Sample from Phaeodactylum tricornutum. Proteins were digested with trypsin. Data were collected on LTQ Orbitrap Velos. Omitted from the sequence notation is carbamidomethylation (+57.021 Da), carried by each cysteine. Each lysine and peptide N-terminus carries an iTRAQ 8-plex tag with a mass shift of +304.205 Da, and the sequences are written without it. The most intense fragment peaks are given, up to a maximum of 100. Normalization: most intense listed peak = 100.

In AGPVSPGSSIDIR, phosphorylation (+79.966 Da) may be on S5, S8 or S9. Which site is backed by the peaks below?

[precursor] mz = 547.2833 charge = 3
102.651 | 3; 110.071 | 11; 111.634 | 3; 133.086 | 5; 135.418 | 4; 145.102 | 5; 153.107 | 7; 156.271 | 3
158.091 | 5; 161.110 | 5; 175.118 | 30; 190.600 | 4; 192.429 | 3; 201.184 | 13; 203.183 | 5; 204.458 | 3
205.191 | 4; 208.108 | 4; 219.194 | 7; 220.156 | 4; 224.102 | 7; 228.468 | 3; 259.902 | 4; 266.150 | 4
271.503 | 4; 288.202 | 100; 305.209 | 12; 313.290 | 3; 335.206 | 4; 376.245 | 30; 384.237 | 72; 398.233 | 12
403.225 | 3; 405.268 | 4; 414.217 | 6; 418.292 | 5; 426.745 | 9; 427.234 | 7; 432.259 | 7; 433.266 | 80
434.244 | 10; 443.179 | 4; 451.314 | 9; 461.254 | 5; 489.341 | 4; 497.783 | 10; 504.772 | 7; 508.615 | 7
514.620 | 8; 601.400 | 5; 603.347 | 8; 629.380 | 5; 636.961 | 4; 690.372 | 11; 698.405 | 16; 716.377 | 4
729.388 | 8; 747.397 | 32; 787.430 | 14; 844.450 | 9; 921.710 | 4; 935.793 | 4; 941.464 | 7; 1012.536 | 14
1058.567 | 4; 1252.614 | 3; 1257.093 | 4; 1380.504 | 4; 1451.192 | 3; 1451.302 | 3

The modification is on S5: AGPVS(+79.97)PGSSIDIR. Localization to S5 is in line with y6 at 690.372, y7 at 747.397 and y8 at 844.450; localization to S8 is not. The ions y6 at 690.372, y7 at 747.397 and y8 at 844.450 fit S5 and not S9.

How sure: 99%
Annotation:
  158.09 y1-NH3
  175.12 y1
  288.20 y2
  305.21 whole tag
  376.25 b1
  403.23 y3
  405.27 a2
  414.22 y8-NH3++
  433.27 b2
  514.62 precursor-H3PO4+++
  603.35 y5
  629.38 b4
  690.37 y6
  698.41 b5-H3PO4
  729.39 y7-H2O
  747.40 y7
  844.45 y8
  1012.54 y10-H3PO4